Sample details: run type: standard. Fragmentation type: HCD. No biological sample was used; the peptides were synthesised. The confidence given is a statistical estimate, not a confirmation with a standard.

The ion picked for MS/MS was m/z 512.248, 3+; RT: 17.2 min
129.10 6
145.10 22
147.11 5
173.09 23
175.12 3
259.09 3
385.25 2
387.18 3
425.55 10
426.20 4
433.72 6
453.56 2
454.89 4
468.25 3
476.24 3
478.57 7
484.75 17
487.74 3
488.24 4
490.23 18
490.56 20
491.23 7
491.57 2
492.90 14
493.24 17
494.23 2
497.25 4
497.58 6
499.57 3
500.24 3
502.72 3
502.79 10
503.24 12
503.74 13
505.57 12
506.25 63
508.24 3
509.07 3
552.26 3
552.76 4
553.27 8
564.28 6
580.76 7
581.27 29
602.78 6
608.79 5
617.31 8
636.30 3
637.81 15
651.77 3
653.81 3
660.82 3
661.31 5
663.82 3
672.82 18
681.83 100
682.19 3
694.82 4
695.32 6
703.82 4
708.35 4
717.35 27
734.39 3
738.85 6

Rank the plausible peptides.
TAEQHSFGIC[Carbamidomethyl]KEK, probability 99%

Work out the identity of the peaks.
ion	m/z
y1-H2O	129.10
a2	145.10
y1	147.11
b2	173.09
y11³⁺	454.89
y8-NH3²⁺	476.24
y12³⁺	478.57
y8²⁺	484.75
prec-H2O³⁺	506.25
y9²⁺	553.27
y4	564.28
y10-NH3²⁺	608.79
y10²⁺	617.31
y11-H2O²⁺	672.82
y11²⁺	681.83
b12²⁺	694.82
b12²⁺ isotope	695.32
y12-H2O²⁺	708.35
y12²⁺	717.35
y6	734.39